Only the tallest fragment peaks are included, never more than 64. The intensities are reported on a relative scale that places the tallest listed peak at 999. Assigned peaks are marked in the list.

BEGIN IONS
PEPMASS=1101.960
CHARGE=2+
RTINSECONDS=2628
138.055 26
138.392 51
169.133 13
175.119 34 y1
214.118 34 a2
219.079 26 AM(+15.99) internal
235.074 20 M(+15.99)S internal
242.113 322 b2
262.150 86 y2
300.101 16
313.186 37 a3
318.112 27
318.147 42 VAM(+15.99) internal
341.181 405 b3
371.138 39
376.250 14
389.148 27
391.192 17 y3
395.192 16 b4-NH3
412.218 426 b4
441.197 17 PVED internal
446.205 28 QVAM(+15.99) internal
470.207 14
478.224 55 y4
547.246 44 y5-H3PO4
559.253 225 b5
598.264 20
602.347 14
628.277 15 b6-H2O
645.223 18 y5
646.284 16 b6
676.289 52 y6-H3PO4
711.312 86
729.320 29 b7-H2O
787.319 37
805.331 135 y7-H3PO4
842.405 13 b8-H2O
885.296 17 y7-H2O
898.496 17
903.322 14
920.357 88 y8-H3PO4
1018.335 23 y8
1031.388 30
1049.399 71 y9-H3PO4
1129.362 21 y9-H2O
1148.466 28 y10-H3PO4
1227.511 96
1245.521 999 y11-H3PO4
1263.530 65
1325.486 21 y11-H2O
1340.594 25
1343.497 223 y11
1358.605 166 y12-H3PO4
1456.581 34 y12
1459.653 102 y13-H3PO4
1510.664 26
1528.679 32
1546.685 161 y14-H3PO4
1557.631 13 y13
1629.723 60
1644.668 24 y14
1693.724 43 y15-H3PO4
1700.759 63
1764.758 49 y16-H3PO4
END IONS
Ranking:
1) (+42.01)-AQVAM(+15.99)STLPVEDEES(+79.97)SESR, probability 95%
Modified residues: acetylation on the N-terminus, oxidation on M5 and phosphorylation on S15 | Molecular formula: C85H140N23O41PS | Calculated monoisotopic mass: 2201.9035 Da | Bonds covered: 13 of 18 | Organism: Homo sapiens | Measured neutral mass: 2201.905 Da | Order taken from the database: A1-Q2, P9-E11, D12-E14

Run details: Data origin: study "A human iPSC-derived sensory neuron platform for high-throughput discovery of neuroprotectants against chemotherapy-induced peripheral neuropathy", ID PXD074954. The sample comes from Homo sapiens. Sample details: run type: fraction series; extract: Fe-NTA phosphopeptide enrichment; fraction: 5. The protein sample was treated with trypsin for digestion. Mass spectrometer Orbitrap Ascend, fragmentation HCD.